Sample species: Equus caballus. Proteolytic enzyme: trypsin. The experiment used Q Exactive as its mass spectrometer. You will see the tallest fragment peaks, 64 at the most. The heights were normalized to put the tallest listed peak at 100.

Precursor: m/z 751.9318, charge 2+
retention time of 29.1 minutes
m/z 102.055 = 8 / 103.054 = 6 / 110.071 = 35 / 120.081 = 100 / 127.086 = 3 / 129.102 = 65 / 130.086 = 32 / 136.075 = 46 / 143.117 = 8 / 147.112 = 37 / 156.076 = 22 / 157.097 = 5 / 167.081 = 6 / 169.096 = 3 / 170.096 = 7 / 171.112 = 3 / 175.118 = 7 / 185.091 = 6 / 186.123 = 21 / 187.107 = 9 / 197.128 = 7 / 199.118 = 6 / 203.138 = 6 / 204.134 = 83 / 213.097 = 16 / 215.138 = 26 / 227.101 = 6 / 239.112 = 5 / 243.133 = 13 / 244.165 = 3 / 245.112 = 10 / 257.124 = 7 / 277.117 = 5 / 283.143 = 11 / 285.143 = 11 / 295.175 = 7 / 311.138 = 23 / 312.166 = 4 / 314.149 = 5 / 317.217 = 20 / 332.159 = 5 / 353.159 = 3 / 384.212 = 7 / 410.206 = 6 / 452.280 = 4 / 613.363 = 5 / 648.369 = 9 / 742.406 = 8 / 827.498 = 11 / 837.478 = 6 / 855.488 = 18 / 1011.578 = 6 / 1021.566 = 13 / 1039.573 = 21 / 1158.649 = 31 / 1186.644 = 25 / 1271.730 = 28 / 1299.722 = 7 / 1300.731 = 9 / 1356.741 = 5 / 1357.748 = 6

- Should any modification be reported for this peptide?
  None.

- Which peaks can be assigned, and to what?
  102.055 = a1, 120.081 = F immonium, 129.102 = y1-H2O, 130.086 = y1-NH3, 143.117 = int(LG-CO), 147.112 = y1, 157.097 = int(PS-CO), 167.081 = int(PS-H2O), 171.112 = int(LG), 185.091 = int(PS), 186.123 = y2-H2O, 187.107 = y2-NH3, 204.134 = y2, 215.138 = a2, 243.133 = b2, 314.149 = int(PSF-H2O), 317.217 = y3, 332.159 = int(PSF), 613.363 = b5, 648.369 = y6, 742.406 = b6, 827.498 = a7, 837.478 = b7-H2O, 855.488 = b7, 1011.578 = a9, 1021.566 = b9-H2O, 1039.573 = b9, 1158.649 = a10, 1186.644 = b10, 1271.730 = a11, 1299.722 = b11, 1300.731 = b11 isotope, 1356.741 = b12, 1357.748 = b12 isotope

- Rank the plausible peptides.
  ELLTRELPSFLGK 0.99

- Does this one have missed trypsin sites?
  1, namely after R5.

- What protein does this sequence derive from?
  Protein S100 (S100A4, F6UF75), residues 36 to 48.

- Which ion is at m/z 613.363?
  Ion b5 is the peak at m/z 613.363: the first 5 residues (ELLTR), charge 1+.